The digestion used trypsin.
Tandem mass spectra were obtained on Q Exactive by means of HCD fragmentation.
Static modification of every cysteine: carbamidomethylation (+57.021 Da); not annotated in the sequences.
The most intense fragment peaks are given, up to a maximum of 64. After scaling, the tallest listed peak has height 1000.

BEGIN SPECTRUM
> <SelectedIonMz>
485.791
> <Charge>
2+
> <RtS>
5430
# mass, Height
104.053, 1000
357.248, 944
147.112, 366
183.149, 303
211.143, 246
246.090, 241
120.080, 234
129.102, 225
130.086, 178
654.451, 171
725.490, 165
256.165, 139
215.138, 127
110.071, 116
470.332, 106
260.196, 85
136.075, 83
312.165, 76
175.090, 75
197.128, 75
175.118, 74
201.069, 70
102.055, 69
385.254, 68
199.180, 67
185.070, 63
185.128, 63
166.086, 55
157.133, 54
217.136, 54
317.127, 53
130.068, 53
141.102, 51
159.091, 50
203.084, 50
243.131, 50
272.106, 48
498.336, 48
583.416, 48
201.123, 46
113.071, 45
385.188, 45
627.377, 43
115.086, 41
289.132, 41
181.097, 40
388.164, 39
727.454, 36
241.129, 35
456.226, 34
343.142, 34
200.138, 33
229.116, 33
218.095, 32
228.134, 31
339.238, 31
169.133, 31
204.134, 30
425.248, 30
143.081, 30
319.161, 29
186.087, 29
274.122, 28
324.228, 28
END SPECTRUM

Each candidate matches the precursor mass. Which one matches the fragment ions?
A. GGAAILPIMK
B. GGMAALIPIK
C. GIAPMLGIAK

B fits best. Matched b and y ions: 2 for A, 10 for B and 1 for C.

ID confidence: confident
Annotation: {"104.05": "immonium M", "357.25": "y3", "147.11": "y1", "183.15": "int. IP-CO", "211.14": "int. IP", "246.09": "b3", "129.10": "y1-H2O", "130.09": "y1-NH3", "654.45": "y6", "725.49": "y7", "256.17": "int. AAL", "470.33": "y4", "260.20": "y2", "175.09": "int. MA-CO", "185.13": "int. AL", "157.13": "int. AL-CO", "317.13": "b4", "203.08": "int. MA", "583.42": "y5", "115.09": "int. AA-CO", "289.13": "a4", "388.16": "b5", "218.10": "a3", "339.24": "y3-H2O", "143.08": "int. AA", "274.12": "int. MAA", "324.23": "int. LIP"}